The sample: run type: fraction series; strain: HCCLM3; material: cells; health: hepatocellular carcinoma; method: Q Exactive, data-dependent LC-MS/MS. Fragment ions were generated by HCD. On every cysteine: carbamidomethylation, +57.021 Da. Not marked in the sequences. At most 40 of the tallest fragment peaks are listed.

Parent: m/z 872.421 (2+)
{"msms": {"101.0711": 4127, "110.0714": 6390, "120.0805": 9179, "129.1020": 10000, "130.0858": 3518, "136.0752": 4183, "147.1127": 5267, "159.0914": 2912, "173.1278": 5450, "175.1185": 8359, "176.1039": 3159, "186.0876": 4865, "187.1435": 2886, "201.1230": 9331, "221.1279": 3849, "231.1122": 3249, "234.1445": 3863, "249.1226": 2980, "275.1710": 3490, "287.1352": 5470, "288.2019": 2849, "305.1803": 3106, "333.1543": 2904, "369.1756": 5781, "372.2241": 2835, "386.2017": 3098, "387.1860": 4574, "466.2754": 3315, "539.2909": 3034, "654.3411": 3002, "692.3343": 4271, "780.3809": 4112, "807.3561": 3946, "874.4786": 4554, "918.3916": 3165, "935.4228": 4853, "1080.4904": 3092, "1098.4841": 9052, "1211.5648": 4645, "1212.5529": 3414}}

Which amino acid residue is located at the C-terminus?
It is lysine (K).

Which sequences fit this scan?
VTGQFLYQDSNWASK (99%)

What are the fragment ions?
129.1020 = y1-H2O, 201.1230 = b2, 120.0805 = imm(F), 1098.4841 = y9, 369.1756 = b4-NH3, 287.1352 = internal TGQ, 173.1278 = a2, 147.1127 = y1, 186.0876 = internal GQ, 935.4228 = y8, 1211.5648 = y10, 692.3343 = y6, 136.0752 = imm(Y), 101.0711 = imm(Q), 807.3561 = y7, 234.1445 = y2, 130.0858 = y1-NH3, 918.3916 = y8-NH3, 305.1803 = y3, 386.2017 = b4, 159.0914 = imm(W), 333.1543 = internal GQF

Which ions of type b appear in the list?
b2 and b4.

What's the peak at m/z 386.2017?
The ion b4 accounts for m/z 386.2017: the first 4 residues (VTGQ), charge 1+.

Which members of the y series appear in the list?
y1, y2, y3, y6, y7, y8, y9 and y10.